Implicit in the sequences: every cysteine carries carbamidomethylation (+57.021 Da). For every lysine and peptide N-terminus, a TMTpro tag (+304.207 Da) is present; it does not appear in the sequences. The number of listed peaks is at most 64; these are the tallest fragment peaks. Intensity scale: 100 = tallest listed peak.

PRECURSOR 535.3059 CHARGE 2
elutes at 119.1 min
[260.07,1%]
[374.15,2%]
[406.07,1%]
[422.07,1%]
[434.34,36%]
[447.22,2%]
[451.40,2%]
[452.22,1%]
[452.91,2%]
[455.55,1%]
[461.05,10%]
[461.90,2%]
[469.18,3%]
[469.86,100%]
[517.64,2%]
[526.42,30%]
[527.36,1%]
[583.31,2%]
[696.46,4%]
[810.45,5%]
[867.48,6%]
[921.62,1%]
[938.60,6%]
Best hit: FMLNGAL
Chance of being right: 99%
Monoisotopic mass: 1068.5962 Da | Error: +0.9 ppm | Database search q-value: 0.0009 | Measured neutral mass: 1068.597 Da | Residues whose order the peaks leave open: F1-M2
Matched peaks: 374.15 y(4)+ | 469.18 y(5)-H2O+ | 526.42 precursor-H2O++ | 583.31 b(2)+ | 696.46 b(3)+ | 810.45 b(4)+ | 867.48 b(5)+ | 938.60 b(6)+

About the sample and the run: Sample from Mus musculus. Cleavage enzyme: trypsin. Which instrument and fragmentation? Orbitrap Eclipse and CID. The fragment scans are low resolution (about ±0.5 m/z).